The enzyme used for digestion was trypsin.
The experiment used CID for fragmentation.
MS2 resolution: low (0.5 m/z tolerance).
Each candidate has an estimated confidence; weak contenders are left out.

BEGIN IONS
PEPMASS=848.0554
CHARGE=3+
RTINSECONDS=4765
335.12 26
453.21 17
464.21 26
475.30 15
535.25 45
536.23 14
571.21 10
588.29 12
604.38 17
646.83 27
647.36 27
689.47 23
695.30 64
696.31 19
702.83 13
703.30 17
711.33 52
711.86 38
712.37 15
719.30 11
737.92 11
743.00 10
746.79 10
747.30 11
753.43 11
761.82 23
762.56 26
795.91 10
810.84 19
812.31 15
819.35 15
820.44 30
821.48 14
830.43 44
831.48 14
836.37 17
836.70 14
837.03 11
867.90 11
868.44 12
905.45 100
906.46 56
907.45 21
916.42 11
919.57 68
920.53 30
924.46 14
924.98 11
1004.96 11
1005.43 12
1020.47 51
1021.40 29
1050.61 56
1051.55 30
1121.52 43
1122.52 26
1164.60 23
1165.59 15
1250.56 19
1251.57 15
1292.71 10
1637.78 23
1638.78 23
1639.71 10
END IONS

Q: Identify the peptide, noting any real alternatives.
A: [TMTpro]-AVETDVMNQETDPLC[Carbamidomethyl]AEC[Carbamidomethyl]R, 99%

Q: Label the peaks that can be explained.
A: 335.12 = y2, 453.21 = y7^2, 464.21 = y3, 475.30 = b2, 535.25 = y4, 536.23 = y4 iso1, 604.38 = b3, 646.83 = b9^2, 695.30 = y5, 696.31 = y5 iso1, 711.33 = b10^2, 737.92 = y12-H2O^2, 747.30 = y12^2, 761.82 = b11^2, 812.31 = y13^2, 819.35 = b12^2, 820.44 = b5, 821.48 = b5 iso1, 867.90 = b13^2, 905.45 = y7, 906.46 = y7 iso1, 919.57 = b6 or y15^2, 924.46 = b14^2, 1004.96 = b15^2, 1020.47 = y8, 1021.40 = y8 iso1, 1050.61 = b7, 1051.55 = b7 iso1, 1121.52 = y9, 1122.52 = y9 iso1, 1164.60 = b8, 1165.59 = b8 iso1, 1250.56 = y10, 1251.57 = y10 iso1, 1292.71 = b9, 1637.78 = b12, 1638.78 = b12 iso1

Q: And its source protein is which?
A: Pseudouridylate synthase RPUSD2 (RPUSD2, Q8IZ73), residues 485 to 503.

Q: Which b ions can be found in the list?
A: b2, b3, b5, b7, b8, b9, b10, b11, b12, b13, b14 and b15.